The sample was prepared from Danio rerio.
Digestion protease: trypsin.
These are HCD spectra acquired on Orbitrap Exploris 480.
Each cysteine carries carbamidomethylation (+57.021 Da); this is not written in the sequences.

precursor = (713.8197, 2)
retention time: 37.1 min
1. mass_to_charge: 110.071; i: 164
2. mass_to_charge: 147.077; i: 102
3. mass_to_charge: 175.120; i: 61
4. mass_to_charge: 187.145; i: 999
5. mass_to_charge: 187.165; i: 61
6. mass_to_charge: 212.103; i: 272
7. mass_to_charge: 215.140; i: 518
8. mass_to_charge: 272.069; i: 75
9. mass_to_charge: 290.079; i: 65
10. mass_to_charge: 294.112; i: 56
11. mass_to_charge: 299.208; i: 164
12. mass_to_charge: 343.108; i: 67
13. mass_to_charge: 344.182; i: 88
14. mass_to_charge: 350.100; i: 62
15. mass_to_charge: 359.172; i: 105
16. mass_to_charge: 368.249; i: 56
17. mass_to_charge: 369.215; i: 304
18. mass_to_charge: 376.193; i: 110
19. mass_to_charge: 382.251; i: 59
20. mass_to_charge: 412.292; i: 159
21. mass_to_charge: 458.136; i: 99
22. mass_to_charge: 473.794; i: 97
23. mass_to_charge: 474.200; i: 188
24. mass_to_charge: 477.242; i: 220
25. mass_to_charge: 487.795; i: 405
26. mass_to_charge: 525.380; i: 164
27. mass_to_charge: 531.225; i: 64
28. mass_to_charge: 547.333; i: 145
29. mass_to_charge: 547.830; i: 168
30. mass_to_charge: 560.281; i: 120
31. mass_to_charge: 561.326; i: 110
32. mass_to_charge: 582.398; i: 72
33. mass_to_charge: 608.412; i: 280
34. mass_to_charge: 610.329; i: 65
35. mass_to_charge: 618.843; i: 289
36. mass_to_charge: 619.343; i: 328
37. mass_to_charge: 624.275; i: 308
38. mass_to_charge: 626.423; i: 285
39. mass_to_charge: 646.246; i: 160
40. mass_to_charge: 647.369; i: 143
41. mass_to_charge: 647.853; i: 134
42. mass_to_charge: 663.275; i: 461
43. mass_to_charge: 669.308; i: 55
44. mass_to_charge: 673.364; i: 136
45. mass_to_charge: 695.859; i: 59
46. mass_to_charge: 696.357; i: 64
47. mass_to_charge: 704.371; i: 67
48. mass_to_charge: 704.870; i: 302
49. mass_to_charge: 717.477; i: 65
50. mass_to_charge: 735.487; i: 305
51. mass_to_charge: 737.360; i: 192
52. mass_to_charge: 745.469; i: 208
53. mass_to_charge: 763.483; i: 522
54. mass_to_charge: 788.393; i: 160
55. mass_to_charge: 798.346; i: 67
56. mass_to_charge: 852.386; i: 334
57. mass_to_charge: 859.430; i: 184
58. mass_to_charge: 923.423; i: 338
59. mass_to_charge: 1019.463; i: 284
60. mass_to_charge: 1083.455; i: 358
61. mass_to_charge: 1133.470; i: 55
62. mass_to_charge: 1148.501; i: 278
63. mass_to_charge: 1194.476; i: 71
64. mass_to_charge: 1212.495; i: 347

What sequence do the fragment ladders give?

The uncharged mass of the precursor at m/z 713.8197 (2+) is 1425.625 Da.

Here is the y series, read from the C-terminus and starting from water plus a proton (19.018):
y1 175.120: +156.102 = R
y ion 376.193: +201.073 = possibly N + S (order not shown)
y ion 477.242: +101.049 = T
y ion 624.275: +147.033 = M(+15.99)
y ion 737.360: +113.085 = L/I
y ion 852.386: +115.026 = D
y ion 923.423: +71.037 = A
y ion 1083.455: +160.032 = C(+57.02)
y ion 1212.495: +129.040 = E
Remaining mass between the last y ion and MH+: 214.14 = possibly L/I + T (order not shown)

With a proton (1.007) as the starting point, the b ladder from the N-terminus reads:
b2 215.140: +214.133 = possibly L/I + T (order not shown)
b3 344.182: +129.042 = E

Together the steps give (214.133 Da)ECADLM[+15.9949]T(201.073 Da)R, with each open stretch written as its mass. Any L could be I.

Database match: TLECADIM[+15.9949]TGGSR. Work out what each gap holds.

214.133 Da is TL, whose residues add up to 214.132.
201.073 Da is GGS, whose residues add up to 201.075.
Calculated mass 1425.623 Da; observed 1425.625 Da.

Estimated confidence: 99%
Identified fragments: 175.120 y(1)+, 376.193 y(4)+, 477.242 y(5)+, 624.275 y(6)+, 737.360 y(7)+, 852.386 y(8)+, 923.423 y(9)+, 1083.455 y(10)+, 1212.495 y(11)+, 215.140 b(2)+, 344.182 b(3)+, 359.172 y(4)-NH3+, 560.281 y(6)-CH4SO+, 673.364 y(7)-CH4SO+, 788.393 y(8)-CH4SO+, 859.430 y(9)-CH4SO+, 1019.463 y(10)-CH4SO+, 1148.501 y(11)-CH4SO+, 1194.476 y(11)-H2O+, 187.145 a(2)+, 474.200 internal LECA